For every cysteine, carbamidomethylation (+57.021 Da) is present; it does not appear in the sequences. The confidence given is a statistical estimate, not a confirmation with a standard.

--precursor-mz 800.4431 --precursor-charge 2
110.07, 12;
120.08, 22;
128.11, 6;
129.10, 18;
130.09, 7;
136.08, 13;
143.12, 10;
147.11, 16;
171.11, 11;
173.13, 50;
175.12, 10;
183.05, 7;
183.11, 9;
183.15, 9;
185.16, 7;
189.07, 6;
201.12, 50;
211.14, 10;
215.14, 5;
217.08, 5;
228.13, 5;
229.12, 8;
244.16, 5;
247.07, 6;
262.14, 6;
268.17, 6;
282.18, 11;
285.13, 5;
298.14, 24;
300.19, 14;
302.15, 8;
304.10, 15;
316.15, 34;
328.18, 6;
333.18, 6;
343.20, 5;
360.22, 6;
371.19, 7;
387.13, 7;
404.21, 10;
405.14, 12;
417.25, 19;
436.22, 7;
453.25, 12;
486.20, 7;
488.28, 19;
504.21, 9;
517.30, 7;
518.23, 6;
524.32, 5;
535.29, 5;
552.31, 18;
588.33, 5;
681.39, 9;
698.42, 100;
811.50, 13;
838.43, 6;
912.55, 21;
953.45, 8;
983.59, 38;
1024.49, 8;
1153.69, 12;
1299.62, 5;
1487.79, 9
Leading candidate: VTDMGIATIPLAGNVK (very high, 99%)
Elemental formula: C70H122N18O22S
Calculated mass: 1598.8702 Da
Precursor error: +0.9 ppm
Matched intensity: 72%
Neutral mass: 1598.872 Da
Stretches of unproven order: V1-T2, P10-L11, N14-V15
Ions assigned: 129.10 y1-H2O | 130.09 y1-NH3 | 143.12 int GI-CO | 147.11 y1 | 171.11 int GI | 173.13 a2 | 183.11 b2-H2O | 183.15 int IP-CO | 189.07 int MG | 201.12 b2 | 211.14 int IP | 215.14 int TI | 217.08 int TD | 247.07 int DM | 282.18 int PLA | 298.14 b3-H2O | 302.15 int MGI | 304.10 int DMG | 316.15 b3 | 343.20 y3-NH3 | 360.22 y3 | 405.14 int TDMG | 417.25 y4 | 453.25 int PLAGN | 486.20 b5-H2O | 488.28 y5 | 504.21 b5 | 552.31 int PLAGNV | 681.39 y7-NH3 | 698.42 y7 | 811.50 y8 | 912.55 y9 | 983.59 y10 | 1153.69 y12

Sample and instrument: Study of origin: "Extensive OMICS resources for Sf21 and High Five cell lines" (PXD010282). The study covers Spodoptera frugiperda and Trichoplusia ni. Experimental condition: strain: Sf21; material: cells; extract: tryptic peptides, high pH reversed-phase prefractionated; method: MaxQuant Andromeda peak list, HCD FTMS. Cleaved with trypsin. Charge deconvolution was applied to those fragments whose charge was readable.